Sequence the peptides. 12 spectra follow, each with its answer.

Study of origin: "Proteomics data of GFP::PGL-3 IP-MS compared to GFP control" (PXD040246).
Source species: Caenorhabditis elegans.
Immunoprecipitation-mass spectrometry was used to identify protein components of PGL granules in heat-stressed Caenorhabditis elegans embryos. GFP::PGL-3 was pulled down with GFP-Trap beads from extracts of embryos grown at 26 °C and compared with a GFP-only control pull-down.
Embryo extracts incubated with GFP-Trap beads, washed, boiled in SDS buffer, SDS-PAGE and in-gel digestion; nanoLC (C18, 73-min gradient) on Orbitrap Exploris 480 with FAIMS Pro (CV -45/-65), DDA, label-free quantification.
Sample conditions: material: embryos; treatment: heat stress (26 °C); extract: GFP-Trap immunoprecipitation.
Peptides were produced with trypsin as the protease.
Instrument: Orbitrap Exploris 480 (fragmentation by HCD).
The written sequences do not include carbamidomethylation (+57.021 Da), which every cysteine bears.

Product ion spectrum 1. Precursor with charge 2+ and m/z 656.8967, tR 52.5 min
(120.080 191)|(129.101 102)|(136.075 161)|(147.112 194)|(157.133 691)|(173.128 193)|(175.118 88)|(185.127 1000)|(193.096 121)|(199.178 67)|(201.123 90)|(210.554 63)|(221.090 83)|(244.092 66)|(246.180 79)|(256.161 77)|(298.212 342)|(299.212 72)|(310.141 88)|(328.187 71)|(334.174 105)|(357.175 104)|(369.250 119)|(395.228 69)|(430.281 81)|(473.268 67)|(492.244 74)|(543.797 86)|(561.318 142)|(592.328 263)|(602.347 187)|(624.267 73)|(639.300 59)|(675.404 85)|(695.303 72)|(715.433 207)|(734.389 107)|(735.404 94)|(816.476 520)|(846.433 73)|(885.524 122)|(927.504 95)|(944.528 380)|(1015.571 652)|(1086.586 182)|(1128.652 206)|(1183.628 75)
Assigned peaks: 147.112 y(1) +K, 246.180 y(2) +V, 602.347 y(5) +NEI, 715.433 y(6) +I, 816.476 y(7) +T, 944.528 y(8) +Q, 1015.571 y(9) +A, 1128.652 y(10) +L, 185.127 b(2) +AL, 298.212 b(3) +L, 369.250 b(4) +A, 129.101 y(1)-18, 927.504 y(8)-17, 157.133 a(2), 244.092 int(NE), 357.175 int(INE)
Proposed peptide: ALLAQTINEIVK
How sure: 99%
PTMs: none | From protein: Elongator complex protein 3 (elpc-3, Q23651) | Protein positions: 9-20 | Neutral mass: 1311.779 Da

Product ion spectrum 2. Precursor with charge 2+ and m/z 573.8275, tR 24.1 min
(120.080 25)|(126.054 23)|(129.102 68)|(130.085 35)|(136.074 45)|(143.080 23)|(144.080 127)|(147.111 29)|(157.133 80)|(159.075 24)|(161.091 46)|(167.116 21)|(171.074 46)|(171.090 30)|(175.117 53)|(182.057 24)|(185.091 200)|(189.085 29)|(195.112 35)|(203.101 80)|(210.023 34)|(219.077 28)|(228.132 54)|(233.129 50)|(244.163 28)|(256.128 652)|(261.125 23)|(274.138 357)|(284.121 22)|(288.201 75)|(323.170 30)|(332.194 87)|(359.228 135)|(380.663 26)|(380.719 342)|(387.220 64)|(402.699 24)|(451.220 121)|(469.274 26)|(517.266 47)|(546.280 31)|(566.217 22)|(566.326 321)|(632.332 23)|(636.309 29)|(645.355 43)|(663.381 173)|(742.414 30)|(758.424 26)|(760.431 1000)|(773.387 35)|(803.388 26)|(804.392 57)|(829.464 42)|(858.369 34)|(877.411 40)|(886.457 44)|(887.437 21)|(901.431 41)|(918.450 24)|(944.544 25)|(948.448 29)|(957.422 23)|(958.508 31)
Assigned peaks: 147.111 y(1) +K, 244.163 y(2) +P, 469.274 y(4) +PQ, 566.326 y(5) +P, 663.381 y(6) +P, 332.194 y(6)^2, 760.431 y(7) +P, 380.719 y(7)^2, 944.544 y(9) +AI, 203.101 b(2) +TT, 274.138 b(3) +A, 387.220 b(4) +I, 129.102 y(1)-18, 130.085 y(1)-17, 185.091 b(2)-18, 256.128 b(3)-18, 886.457 b(9)-17, 359.228 a(4), 167.116 int(PP-28), 195.112 int(PP), 323.170 int(PPQ)
Proposed peptide: TTAIPPPPQPK
How sure: 99%
PTMs: none | From protein: Transcription termination factor 2 (CELE_T23H2.3, P91494) | Protein positions: 293-303 | Neutral mass: 1145.640 Da

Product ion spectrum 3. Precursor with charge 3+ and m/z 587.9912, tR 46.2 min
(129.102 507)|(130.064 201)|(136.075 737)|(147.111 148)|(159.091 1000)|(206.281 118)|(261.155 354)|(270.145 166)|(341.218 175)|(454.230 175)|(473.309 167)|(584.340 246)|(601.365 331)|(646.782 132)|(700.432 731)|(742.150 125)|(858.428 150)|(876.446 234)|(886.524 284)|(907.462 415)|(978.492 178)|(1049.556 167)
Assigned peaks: 147.111 y(1) +K, 261.155 y(2) +N, 473.309 y(4) +LV, 601.365 y(5) +Q, 700.432 y(6) +V, 886.524 y(7) +W, 876.446 b(8), 129.102 y(1)-18, 584.340 y(5)-17, 858.428 b(8)-18, 341.218 int(VQL), 136.075 immonium Y, 159.091 immonium W
Proposed peptide: LKSEPASYWVQLVNK
How sure: 90%
PTMs: none | From protein: Uncharacterized protein C05D11.1 (C05D11.1, P48053) | Protein positions: 428-442 | Neutral mass: 1760.952 Da

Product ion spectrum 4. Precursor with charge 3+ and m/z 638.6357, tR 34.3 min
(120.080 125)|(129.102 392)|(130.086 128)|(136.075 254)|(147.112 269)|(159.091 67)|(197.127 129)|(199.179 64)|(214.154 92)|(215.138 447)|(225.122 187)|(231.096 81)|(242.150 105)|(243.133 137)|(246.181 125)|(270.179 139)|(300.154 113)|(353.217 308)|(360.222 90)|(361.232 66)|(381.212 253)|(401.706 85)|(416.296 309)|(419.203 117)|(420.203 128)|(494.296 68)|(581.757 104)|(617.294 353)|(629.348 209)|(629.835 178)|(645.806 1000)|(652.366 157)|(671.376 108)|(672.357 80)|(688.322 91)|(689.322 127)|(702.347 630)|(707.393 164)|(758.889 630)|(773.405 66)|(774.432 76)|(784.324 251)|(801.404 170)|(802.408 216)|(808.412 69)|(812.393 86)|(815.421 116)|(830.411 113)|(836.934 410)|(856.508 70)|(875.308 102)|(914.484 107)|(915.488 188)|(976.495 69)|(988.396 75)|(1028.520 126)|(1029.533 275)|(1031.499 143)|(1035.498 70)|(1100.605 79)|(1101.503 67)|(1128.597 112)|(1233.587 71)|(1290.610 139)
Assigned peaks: 147.112 y(1) +K, 652.366 y(5), 815.421 y(6) +Y, 1031.499 y(8) +DT, 784.324 b(7), 129.102 y(1)-18, 130.086 y(1)-17, 136.075 immonium Y
Proposed peptide: VHVM(+15.99)DGEVDTYYQLTK
How sure: 90%
PTMs: oxidation on M4 | From protein: Coronin-7 (pod-1, K8ESK9) | Protein positions: 366-381 | Neutral mass: 1912.885 Da

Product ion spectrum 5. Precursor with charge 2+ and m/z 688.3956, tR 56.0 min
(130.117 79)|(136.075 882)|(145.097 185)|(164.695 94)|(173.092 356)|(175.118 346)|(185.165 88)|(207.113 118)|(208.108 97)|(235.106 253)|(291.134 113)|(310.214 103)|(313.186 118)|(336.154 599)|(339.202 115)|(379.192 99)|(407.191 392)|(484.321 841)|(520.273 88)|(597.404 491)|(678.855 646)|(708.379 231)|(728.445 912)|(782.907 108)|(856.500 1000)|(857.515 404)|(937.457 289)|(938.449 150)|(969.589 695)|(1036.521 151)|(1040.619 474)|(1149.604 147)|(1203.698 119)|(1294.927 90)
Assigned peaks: 175.118 y(1) +R, 484.321 y(4) +PVI, 597.404 y(5) +I, 728.445 y(6) +M, 856.500 y(7) +Q, 969.589 y(8) +L, 1040.619 y(9) +A, 1203.698 y(10) +Y, 173.092 b(2) +TA, 336.154 b(3) +Y, 407.191 b(4) +A, 520.273 b(5) +L, 145.097 a(2), 207.113 int(AY-28), 235.106 int(AY), 313.186 int(ALQ), 136.075 immonium Y
Proposed peptide: TAYALQMIPVIR
How sure: 90%
PTMs: none | From protein: BTB domain-containing protein (ivns-1, Q21854) | Protein positions: 212-223 | Neutral mass: 1374.777 Da

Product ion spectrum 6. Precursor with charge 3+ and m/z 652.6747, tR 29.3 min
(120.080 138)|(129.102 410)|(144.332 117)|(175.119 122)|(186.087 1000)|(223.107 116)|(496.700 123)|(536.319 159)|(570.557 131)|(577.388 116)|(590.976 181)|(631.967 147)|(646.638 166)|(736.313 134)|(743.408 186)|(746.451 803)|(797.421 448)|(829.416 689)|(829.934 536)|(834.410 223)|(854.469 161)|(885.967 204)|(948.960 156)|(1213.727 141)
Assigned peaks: 175.119 y(1) +R, 536.319 y(4) +TFI, 746.451 y(6) +PI, 743.408 y(13)^2, 829.416 y(15)^2 +GD, 885.967 y(16)^2 +I, 186.087 b(2) +AN, 797.421 y(15)-64^2, 120.080 immonium F
Proposed peptide: ANIGDAHAM(+15.99)GQKPITFIR
How sure: 90%
PTMs: oxidation on M9 | From protein: alanine transaminase (C32F10.8, O01685) | Protein positions: 74-91 | Neutral mass: 1955.002 Da

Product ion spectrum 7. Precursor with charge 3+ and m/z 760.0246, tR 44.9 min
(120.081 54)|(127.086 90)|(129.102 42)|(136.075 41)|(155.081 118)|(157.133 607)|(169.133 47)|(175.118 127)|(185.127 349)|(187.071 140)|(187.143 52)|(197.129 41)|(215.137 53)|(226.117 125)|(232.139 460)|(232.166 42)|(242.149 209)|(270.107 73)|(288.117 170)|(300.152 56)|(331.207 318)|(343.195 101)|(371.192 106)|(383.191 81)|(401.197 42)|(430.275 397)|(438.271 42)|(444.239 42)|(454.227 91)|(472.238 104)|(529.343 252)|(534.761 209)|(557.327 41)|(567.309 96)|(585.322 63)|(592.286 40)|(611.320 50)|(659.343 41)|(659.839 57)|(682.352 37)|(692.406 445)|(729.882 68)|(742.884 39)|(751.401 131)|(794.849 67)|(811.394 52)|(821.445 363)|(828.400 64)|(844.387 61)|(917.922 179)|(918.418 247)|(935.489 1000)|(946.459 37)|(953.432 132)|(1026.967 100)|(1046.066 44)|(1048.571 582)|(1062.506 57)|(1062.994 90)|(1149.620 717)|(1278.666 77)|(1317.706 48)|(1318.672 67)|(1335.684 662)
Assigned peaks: 175.118 y(1) +R, 534.761 y(9)^2, 592.286 y(10)^2 +D, 794.849 y(13)^2 +EFE, 844.387 y(14)^2 +V, 917.922 y(15)^2 +F, 953.432 y(16)^2 +A, 1026.967 y(17)^2 +F, 1062.506 y(18)^2 +A, 155.081 b(2) +GP, 226.117 b(3) +A, 127.086 a(2), 120.081 immonium F, 918.418 y(15)^2 iso1
Proposed peptide: GPAFAFVEFEDHRDAEDAVR
How sure: 90%
PTMs: none | From protein: Probable splicing factor, arginine/serine-rich 3 (rsp-3, Q9NEW6) | Protein positions: 45-64 | Neutral mass: 2277.052 Da

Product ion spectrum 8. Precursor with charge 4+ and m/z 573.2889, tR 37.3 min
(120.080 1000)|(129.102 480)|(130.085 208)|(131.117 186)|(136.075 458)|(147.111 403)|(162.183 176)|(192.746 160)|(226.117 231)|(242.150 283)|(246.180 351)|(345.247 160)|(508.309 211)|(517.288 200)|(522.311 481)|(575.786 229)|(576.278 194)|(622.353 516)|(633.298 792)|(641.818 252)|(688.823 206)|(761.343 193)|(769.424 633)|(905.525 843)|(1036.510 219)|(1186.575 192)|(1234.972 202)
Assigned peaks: 147.111 y(1) +K, 246.180 y(2) +V, 345.247 y(3) +V, 508.309 y(4) +Y, 622.353 y(5) +N, 769.424 y(6) +F, 575.786 b(10)^2, 633.298 b(11)^2 +D, 129.102 y(1)-18, 130.085 y(1)-17, 226.117 b(2)-18, 688.823 b(12)-17^2, 120.080 immonium F, 136.075 immonium Y
Proposed peptide: DKSTNKYELADQQFNYVVK
How sure: 90%
PTMs: none | From protein: RNA polymerase-associated protein CTR9 (ctr-9, Q03560) | Protein positions: 153-171 | Neutral mass: 2289.126 Da

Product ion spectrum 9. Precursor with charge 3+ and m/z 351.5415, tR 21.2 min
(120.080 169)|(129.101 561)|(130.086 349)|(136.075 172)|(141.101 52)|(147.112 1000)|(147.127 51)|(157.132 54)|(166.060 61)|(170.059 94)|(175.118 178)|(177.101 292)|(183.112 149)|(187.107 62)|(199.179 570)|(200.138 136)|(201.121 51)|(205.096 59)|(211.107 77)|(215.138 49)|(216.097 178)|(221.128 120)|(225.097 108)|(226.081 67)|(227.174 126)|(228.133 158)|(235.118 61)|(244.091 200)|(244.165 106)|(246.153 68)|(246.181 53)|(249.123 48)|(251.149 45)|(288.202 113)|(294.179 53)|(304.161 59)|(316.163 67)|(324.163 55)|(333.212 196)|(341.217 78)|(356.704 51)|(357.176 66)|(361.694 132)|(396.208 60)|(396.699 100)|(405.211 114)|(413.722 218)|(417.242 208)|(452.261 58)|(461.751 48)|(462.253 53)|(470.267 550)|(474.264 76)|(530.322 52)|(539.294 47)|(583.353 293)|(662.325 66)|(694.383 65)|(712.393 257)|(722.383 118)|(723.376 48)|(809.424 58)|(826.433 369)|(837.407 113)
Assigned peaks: 147.112 y(1) +K, 246.181 y(2) +V, 333.212 y(3) +S, 712.393 y(6) +EIH, 356.704 y(6)^2, 826.433 y(7) +N, 413.722 y(7)^2, 227.174 b(2) +LL, 341.217 b(3) +N, 470.267 b(4) +E, 583.353 b(5) +I, 129.101 y(1)-18, 130.086 y(1)-17, 452.261 y(4)-18, 694.383 y(6)-18, 809.424 y(7)-17, 405.211 y(7)-17^2, 461.751 y(8)-17^2, 199.179 a(2), 187.107 int(SV), 200.138 int(LN-28), 216.097 int(NE-28), 225.097 int(HS), 226.081 int(NE-18), 228.133 int(LN), 244.091 int(NE), 251.149 int(IH), 324.163 int(HSV), 357.176 int(LNE), 462.253 y(8)-17^2 iso1
Proposed peptide: LLNEIHSVK
How sure: 99%
PTMs: none | From protein: Bromo domain-containing protein (bet-2, Q20947) | Protein positions: 563-571 | Neutral mass: 1051.603 Da

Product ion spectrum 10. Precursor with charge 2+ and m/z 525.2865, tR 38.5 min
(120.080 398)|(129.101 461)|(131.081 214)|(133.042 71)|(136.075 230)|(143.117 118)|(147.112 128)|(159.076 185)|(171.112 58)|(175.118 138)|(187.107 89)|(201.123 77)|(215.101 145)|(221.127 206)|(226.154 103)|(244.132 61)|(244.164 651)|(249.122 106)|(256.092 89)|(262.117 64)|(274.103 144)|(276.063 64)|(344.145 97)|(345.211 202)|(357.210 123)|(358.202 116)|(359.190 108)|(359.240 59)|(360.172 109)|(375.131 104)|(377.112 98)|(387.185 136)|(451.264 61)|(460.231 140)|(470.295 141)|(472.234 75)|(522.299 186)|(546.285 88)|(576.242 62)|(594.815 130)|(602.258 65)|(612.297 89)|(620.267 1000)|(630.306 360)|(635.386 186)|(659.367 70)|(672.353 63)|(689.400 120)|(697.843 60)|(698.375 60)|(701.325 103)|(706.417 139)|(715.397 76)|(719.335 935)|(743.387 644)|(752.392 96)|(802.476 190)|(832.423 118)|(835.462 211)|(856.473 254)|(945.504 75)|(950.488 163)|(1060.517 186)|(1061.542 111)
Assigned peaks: 175.118 y(1) +R, 451.264 y(3) +YL, 522.299 y(4) +A, 635.386 y(5) +L, 706.417 y(6) +A, 835.462 y(7) +E, 950.488 y(8) +D, 215.101 b(2) +VD, 344.145 b(3) +E, 689.400 y(6)-17, 187.107 a(2), 136.075 immonium Y
Proposed peptide: VDEALAYLR
How sure: 99%
PTMs: none | From protein: Paired amphipathic helix protein sin-3 (sin-3, A5JYW9) | Protein positions: 286-294 | Neutral mass: 1048.558 Da

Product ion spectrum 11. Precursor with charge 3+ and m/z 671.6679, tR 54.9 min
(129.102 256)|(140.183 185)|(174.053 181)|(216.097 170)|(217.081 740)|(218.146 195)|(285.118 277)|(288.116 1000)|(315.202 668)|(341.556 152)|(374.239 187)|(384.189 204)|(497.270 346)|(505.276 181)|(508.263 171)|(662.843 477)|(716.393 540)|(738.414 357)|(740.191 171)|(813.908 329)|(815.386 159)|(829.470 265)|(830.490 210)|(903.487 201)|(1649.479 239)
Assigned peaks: 374.239 y(3) +LNK, 505.276 y(4) +M, 662.843 y(12)^2, 813.908 y(15)^2 +SSQ, 217.081 b(2) +TD, 288.116 b(3) +A, 129.102 y(1)-18, 497.270 y(9)-17^2
Proposed peptide: TDAVSSQGPCALLHAMLNK
How sure: 90%
PTMs: only the fixed ones | From protein: A-to-I RNA editing regulator adr-1 (adr-1, Q9U3D6) | Protein positions: 520-538 | Neutral mass: 2011.982 Da

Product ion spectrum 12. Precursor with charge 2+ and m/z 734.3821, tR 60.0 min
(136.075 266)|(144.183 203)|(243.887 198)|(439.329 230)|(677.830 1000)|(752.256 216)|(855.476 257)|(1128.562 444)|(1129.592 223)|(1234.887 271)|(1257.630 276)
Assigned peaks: 855.476 y(7), 1128.562 y(9) +CL, 1257.630 y(10) +E, 677.830 y(11)^2 +P, 136.075 immonium Y
Proposed peptide: LPECLFDLGYLK
How sure: 90%
PTMs: only the fixed ones | From protein: Actin-related protein 4 (swsn-6, Q9N4N4) | Protein positions: 310-321 | Neutral mass: 1466.750 Da